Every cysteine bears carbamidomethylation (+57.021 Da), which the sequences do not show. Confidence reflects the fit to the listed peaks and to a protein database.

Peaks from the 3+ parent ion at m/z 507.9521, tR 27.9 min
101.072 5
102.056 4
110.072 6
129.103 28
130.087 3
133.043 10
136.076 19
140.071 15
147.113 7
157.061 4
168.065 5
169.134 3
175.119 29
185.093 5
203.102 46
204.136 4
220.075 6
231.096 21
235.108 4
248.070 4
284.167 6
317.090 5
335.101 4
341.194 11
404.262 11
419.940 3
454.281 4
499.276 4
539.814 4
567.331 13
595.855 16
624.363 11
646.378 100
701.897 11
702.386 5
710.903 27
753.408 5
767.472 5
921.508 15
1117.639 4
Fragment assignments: {"imm(E)": 102.056, "imm(Y)": 136.076, "y1": 175.119, "a2": 203.102, "b2": 231.096, "y4^2": 284.167, "y3": 404.262, "y4": 567.331, "y10^2": 595.855, "y11^2": 646.378, "y12-H2O^2": 701.897, "y12-NH3^2": 702.386, "y12^2": 710.903, "y8": 921.508}
Peptide candidates:
1. TETIRPASVYTKR (0.99)
Precursor mass error: +2.2 ppm; Bond coverage: 7 of 12; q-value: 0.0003; Protein match: Carnitine O-palmitoyltransferase 2, mitochondrial (CPT2, P23786); Taxon: Homo sapiens; Neutral mass: 1520.834 Da

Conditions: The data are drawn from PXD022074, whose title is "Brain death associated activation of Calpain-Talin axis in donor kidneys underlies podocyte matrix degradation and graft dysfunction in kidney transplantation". Sampled organism(s): Homo sapiens. enzyme=trypsin. What were the spectra measured on? Q Exactive HF.